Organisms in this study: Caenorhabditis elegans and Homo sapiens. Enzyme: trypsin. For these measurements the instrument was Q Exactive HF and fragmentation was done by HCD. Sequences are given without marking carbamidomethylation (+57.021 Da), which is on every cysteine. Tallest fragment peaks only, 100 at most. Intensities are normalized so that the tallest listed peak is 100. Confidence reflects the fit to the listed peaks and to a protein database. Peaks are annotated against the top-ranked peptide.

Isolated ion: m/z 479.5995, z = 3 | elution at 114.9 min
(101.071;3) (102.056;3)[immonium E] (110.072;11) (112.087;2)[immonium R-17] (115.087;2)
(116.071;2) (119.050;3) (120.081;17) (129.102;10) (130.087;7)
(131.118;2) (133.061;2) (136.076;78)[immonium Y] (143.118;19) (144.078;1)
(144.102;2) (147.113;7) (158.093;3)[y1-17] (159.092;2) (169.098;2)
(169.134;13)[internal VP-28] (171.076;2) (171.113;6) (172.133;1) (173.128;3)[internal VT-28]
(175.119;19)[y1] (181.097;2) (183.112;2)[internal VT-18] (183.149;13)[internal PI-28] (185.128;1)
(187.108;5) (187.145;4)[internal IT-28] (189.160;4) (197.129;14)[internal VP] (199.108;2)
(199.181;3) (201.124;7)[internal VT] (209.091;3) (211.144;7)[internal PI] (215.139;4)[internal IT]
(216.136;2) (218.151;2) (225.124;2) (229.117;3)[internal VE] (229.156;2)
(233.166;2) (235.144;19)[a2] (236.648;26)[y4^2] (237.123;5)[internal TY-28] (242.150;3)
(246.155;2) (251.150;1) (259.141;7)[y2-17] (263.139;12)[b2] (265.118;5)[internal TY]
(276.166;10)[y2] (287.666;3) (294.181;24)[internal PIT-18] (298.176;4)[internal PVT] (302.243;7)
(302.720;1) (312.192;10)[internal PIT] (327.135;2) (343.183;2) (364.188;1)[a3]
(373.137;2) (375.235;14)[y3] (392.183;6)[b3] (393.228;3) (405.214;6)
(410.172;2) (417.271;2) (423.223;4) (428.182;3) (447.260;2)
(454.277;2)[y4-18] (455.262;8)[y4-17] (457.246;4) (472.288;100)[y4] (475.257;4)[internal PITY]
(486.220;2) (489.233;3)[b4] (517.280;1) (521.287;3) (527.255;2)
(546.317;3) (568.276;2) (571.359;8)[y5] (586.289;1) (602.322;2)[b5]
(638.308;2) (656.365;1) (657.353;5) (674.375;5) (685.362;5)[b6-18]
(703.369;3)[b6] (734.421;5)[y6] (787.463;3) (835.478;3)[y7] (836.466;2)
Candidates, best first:
- YVEPITYVPVTR (very strong, 99%)
Modifications: none
Cleavages seen: 10 of 11
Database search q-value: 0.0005
Protein's organism: Caenorhabditis elegans
Neutral mass: 1435.777 Da
Stretches of unproven order: Y1-V2